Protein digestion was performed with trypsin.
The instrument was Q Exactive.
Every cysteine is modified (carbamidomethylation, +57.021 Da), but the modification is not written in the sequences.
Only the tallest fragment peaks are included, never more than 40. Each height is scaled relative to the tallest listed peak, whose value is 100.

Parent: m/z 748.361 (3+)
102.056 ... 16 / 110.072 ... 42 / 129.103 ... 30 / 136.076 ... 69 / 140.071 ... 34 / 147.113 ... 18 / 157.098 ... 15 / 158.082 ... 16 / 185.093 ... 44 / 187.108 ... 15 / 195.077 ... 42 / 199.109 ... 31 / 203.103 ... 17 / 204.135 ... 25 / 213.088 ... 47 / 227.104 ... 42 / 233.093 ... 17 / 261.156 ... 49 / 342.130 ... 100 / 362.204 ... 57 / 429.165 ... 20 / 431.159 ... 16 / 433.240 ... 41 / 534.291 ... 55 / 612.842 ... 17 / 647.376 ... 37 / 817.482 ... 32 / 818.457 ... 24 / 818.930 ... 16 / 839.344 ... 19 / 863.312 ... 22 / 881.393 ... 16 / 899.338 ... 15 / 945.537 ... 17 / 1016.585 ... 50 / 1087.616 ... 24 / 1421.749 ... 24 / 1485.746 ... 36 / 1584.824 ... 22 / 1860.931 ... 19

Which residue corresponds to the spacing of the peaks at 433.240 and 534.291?
Taking the difference yields 101.051, in agreement with threonine (T), residue mass 101.048.

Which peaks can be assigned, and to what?
342.13,internal PED
362.20,y4
534.29,y6
1016.59,y11
261.16,y3
213.09,b2-H2O
185.09,internal SP
110.07,H immonium
227.10,internal PE
433.24,y5
647.38,y7
1485.75,y16
817.48,y9
199.11,internal PE-CO
129.10,y1-H2O
204.14,y2
1421.75,y16-CH4SO
1087.62,y12
1584.82,y17
429.17,internal SPED
147.11,y1
203.10,a2
612.84,y13^2+
945.54,y10
102.06,a1
157.10,internal VG
187.11,y2-NH3

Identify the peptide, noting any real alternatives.
ETSPEDVGGM[Oxidation]HAAQGILTATGGK, 0.99

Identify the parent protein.
Pyruvate, phosphate dikinase (HMPREF9195_01459, A0AA87NQM2, Treponema medium), residues 446 to 468.

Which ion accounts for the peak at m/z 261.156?
m/z 261.156 is assigned as y3, that is, the last 3 residues (GGK), charge 1+.